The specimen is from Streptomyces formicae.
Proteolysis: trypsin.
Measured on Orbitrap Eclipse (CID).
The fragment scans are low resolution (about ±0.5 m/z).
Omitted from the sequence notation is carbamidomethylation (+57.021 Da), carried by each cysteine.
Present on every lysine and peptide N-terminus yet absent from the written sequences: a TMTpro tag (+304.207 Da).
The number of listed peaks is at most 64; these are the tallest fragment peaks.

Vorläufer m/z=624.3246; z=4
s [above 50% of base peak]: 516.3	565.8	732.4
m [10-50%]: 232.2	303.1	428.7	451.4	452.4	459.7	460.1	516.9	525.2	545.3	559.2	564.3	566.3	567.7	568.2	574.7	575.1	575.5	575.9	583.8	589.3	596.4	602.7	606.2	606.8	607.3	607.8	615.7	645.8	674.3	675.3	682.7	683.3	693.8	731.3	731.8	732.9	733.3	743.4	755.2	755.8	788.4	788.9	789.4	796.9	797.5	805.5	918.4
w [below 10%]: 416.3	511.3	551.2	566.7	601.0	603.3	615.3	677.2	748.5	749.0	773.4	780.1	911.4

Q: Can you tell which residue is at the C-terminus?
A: R (arginine).

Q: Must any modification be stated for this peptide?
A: No modifications to list.

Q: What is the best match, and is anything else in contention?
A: SDGIAGLLVCSGSAEVEELAGR, 99%

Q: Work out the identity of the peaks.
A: y2 = 232.2, y3 = 303.1, y4 = 416.3, b7++ = 459.7, b8++ = 516.3, y5 = 545.3, y11++ = 559.2, b3 = 564.3, b9++ = 565.8, y12++ = 602.7, y6 = 674.3, y6 isotope = 675.3, y13++ = 682.7, y14++ = 732.4, b5 = 748.5, y7 = 773.4, y15++ = 788.9, b14++ = 796.9, b6 = 805.5, b7 = 918.4

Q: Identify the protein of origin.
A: Trehalose 6-phosphate phosphatase (KY5_3677c, A0A291QB58), residues 243 to 264.